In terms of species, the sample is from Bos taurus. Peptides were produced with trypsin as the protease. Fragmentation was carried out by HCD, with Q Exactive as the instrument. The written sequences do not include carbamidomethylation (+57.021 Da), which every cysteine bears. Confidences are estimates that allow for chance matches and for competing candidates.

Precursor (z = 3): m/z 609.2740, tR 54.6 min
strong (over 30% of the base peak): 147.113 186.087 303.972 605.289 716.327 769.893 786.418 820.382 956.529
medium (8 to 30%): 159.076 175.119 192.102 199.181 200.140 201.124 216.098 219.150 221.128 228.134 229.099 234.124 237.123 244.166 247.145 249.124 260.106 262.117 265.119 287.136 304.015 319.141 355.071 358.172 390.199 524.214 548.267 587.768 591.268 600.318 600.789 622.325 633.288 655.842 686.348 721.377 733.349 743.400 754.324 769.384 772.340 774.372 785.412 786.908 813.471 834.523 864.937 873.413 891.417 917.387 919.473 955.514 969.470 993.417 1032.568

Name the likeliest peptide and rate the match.
YTCVFTYASQGGTNEK (prob. 0.99)

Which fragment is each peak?
y6 (605.289), y8 (820.382), y7-NH3 (716.327), y1 (147.113), a2 (237.123), y9 (891.417), y5 (548.267), b6-H2O (754.324), y7 (733.349), b2 (265.119), y9-H2O (873.413), internal-GGT (216.098), b7-H2O (917.387), b6 (772.340), y7-H2O++ (358.172), y3 (390.199), b4 (524.214), internal-ASQ (287.136)

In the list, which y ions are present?
y1, y3, y5, y6, y7, y8 and y9.